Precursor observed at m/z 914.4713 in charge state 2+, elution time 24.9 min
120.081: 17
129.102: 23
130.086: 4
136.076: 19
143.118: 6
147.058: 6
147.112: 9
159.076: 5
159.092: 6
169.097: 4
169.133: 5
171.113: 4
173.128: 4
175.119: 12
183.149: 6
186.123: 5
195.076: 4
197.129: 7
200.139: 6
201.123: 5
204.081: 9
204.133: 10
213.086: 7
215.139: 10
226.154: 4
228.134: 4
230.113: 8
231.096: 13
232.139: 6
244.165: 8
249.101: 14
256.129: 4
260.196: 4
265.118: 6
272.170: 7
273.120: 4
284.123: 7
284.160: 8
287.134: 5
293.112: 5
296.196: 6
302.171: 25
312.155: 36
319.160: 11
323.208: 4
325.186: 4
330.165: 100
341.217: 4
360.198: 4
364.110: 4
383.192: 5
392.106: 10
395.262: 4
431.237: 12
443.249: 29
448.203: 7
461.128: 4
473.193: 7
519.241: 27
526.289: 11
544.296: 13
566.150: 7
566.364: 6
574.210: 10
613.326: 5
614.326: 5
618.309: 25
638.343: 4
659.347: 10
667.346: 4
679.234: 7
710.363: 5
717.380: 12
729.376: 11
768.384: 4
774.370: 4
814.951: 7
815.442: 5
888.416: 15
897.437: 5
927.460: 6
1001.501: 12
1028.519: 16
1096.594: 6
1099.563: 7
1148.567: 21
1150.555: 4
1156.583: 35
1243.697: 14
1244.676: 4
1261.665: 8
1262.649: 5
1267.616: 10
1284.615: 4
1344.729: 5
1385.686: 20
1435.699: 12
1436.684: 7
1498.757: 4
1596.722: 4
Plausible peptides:
1. (fo)-TTVITQGADPVVVAEDGK [highly likely, 85%]
Mods: formylation on the N-terminus
Chemical formula: C78H130N20O30
Intensity explained: 56%
Bonds covered: 14 of 17
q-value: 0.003
Observed mass: 1826.928 Da
Residues whose order the peaks leave open: T1-T2, D9-V11
Ions assigned:
mz,ion
129.102,y1-18
130.086,y1-17
143.118,internal VA-28
147.112,y1
169.133,internal PV-28
171.113,internal VA
173.128,internal TV-28
186.123,y2-18
197.129,internal PV
201.123,internal TV
204.133,y2
213.086,b2-18
215.139,internal IT
230.113,internal TQ
231.096,b2
284.123,internal ADP
287.134,internal TQG
296.196,internal PVV
302.171,a3
312.155,b3-18
319.160,y3
330.165,b3
383.192,internal ADPV
395.262,internal PVVV
443.249,b4
448.203,y4
519.241,y5
526.289,b5-18
544.296,b5
618.309,y6
717.380,y7
729.376,b7
897.437,b9-18
1028.519,y10
1099.563,y11
1156.583,y12
1267.616,y13-17
1385.686,y14

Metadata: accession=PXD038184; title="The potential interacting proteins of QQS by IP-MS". Source organism: Arabidopsis thaliana. Experimental condition: material: anthers; time: flower stage 12-15; extract: immunoprecipitate. Protease: trypsin. The fragmentation method was HCD, and the measurements were made on LTQ.